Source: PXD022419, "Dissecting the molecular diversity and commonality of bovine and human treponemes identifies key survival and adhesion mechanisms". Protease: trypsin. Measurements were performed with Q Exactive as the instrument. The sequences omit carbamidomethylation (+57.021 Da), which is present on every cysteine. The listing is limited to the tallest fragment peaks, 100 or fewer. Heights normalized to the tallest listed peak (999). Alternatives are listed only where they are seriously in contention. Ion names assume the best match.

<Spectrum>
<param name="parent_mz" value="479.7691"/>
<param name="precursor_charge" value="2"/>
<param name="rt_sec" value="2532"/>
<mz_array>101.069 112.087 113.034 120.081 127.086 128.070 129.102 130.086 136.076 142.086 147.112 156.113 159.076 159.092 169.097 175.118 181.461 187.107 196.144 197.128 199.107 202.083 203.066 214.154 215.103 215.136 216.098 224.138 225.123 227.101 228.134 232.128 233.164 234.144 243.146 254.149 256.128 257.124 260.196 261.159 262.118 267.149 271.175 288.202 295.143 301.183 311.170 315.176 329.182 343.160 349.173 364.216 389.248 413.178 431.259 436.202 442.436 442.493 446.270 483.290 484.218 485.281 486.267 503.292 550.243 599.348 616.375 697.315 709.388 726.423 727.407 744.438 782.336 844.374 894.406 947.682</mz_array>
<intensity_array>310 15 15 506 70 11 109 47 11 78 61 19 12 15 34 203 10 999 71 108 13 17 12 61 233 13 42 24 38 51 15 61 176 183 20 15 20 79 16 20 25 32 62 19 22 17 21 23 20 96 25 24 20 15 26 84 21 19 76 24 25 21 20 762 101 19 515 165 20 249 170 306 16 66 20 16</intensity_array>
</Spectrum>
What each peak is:
  175.118 y1
  288.202 y2
  389.248 y3
  446.270 y4
  503.292 y5
  616.375 y6
  744.438 y7
  215.103 b2
  343.160 b3
  271.175 y2-NH3
  485.281 y5-H2O
  486.267 y5-NH3
  243.146 y5-H2O 2+
  599.348 y6-NH3
  726.423 y7-H2O
  727.407 y7-NH3
  187.107 a2
  159.076 int(GT)
  197.128 int(TL-H2O)
  215.136 int(TL)
  216.098 int(GGT)
  228.134 int(VQ)
  329.182 int(LGGT)
  101.069 immonium Q
  112.087 immonium R-NH3
Interpretation: DVQLGGTLR
Assignment confidence: firm
Next best: nothing close
Modifications: none | Monoisotopic mass: 957.5243 Da | Precursor error: -0.7 ppm | Explained intensity: 62% | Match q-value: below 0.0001 | Precursor neutral mass: 957.524 Da
Likely also present: IFFNSDSK [z=2] - y1 147.112, y2 234.144, b2 261.159, y3 349.173, y4 436.202, y5 550.243, y6 697.315, y7 844.374